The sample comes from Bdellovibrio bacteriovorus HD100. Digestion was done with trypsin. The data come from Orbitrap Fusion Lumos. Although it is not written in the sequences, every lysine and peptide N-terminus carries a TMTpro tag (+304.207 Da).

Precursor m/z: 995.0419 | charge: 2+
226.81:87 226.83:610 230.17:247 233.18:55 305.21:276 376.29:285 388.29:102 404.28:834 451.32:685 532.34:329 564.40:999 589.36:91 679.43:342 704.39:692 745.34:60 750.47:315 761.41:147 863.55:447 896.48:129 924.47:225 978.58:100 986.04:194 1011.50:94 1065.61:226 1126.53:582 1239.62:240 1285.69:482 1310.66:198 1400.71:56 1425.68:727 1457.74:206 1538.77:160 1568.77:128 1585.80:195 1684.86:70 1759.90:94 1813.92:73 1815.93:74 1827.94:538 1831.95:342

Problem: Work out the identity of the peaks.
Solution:
451.32: y1 +K
564.40: y2 +L
679.43: y3 +D
750.47: y4 +A
863.55: y5 +L
978.58: y6 +D
1065.61: y7 +S
1285.69: y9 +GY
1400.71: y10 +D
1457.74: y11 +G
1585.80: y12 +Q
404.28: b1 +V
532.34: b2 +Q
589.36: b3 +G
704.39: b4 +D
761.41: b5 +G
924.47: b6 +Y
1011.50: b7 +S
1126.53: b8 +D
1239.62: b9 +L
1310.66: b10 +A
1425.68: b11 +D
1538.77: b12 +L
1568.77: y12-NH3
376.29: a1
896.48: a6
986.04: precursor-H2O^2
305.21: tag ion

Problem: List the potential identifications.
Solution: VQGDGYSDLADLK
Posterior probability: 0.99

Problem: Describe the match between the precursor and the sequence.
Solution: Since the calculated m/z is 995.0429, the error works out to -1.0 ppm.

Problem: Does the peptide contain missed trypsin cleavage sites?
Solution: Zero.